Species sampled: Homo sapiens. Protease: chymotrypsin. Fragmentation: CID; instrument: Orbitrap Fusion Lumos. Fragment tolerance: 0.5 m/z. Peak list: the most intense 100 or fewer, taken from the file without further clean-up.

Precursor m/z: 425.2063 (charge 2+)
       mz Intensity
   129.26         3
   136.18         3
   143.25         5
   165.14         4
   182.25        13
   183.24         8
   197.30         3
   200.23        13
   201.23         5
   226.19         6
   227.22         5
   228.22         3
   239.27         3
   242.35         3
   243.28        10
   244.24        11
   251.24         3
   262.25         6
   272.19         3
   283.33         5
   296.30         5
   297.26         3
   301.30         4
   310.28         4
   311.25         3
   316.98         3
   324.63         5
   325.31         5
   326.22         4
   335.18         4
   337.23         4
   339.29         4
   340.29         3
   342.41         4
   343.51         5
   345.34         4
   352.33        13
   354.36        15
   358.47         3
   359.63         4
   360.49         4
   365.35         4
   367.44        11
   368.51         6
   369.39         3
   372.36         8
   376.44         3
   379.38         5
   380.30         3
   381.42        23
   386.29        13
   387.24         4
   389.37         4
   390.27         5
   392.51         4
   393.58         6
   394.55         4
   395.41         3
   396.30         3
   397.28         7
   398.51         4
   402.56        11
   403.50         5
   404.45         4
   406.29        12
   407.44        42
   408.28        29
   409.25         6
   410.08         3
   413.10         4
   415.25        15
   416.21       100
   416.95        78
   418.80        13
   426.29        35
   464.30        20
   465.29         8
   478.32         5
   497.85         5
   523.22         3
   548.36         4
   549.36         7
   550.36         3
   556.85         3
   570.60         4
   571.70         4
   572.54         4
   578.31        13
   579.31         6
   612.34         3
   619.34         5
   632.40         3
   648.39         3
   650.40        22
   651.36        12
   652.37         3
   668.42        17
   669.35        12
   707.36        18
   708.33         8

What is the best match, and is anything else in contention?
  AAENPGKY, probability 0.99

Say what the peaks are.
prec-H2O++ 416.21
b(7)-H2O 650.40
y(4) 464.30
y(6) 707.36
b(7) 668.42
y(6)++ 354.36
b(4) 386.29
y(1) 182.25
y(5) 578.31
y(3) 367.44
a(3) 244.24
y(6) iso1 708.33
y(5) iso1 579.31
b(2) 143.25
y(2) 310.28
b(4) iso1 387.24
b(3) 272.19
Imm-Y 136.18

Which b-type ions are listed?
b2, b3, b4 and b7.

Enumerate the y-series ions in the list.
y1, y2, y3, y4, y5 and y6.

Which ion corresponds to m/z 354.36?
The peak at m/z 354.36 is the ion y(6)++, which here means the last 6 residues (ENPGKY), charge 2+.

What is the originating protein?
Heterogeneous nuclear ribonucleoprotein U (HNRNPU, Q00839), residues 518 to 525.